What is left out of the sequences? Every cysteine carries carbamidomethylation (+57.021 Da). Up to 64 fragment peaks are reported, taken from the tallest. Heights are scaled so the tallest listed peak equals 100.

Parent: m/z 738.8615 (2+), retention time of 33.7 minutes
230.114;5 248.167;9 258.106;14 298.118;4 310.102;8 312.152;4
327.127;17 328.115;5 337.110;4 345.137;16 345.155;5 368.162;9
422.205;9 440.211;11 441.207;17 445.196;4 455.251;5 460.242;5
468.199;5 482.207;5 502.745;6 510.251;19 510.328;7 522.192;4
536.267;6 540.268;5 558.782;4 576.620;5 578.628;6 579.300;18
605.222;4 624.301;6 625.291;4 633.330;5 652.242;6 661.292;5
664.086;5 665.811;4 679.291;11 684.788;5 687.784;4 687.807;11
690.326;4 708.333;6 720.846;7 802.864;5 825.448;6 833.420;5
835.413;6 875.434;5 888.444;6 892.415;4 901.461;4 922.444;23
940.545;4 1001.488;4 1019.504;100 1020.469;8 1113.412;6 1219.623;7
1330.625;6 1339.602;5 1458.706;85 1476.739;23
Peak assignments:
y9: 1019.50
y8: 922.44
y9(2+): 510.25
y5: 579.30
PSQQ internal: 441.21
b3-H2O: 327.13
b3: 345.14
b2: 258.11
b4-H2O: 440.21
y11: 1219.62
b12: 1330.63
b6-H2O: 624.30
y7: 835.41
y4-H2O: 460.24
a2: 230.11
b3-NH3: 328.12
y6-NH3: 690.33
y9-H2O: 1001.49
b6-NH3: 625.29
Top hit: QESLPSQQTTETK, probability 0.99
Formula: C60H101N17O26
Error: -1.3 ppm
Cleavages seen: 7 of 12
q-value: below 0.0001
From protein: Oxysterol-binding protein homolog C2F12.05c (SPBC2F12.05c, O14340)
Organism: Schizosaccharomyces pombe

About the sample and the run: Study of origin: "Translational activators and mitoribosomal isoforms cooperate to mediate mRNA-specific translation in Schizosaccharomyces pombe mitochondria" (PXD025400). Taxon: Schizosaccharomyces pombe 927. Recorded for this sample: material: mitochondria; extract: anti-cMyc immunoprecipitate. Digestion was done with trypsin. Analysis was carried out on timsTOF Pro.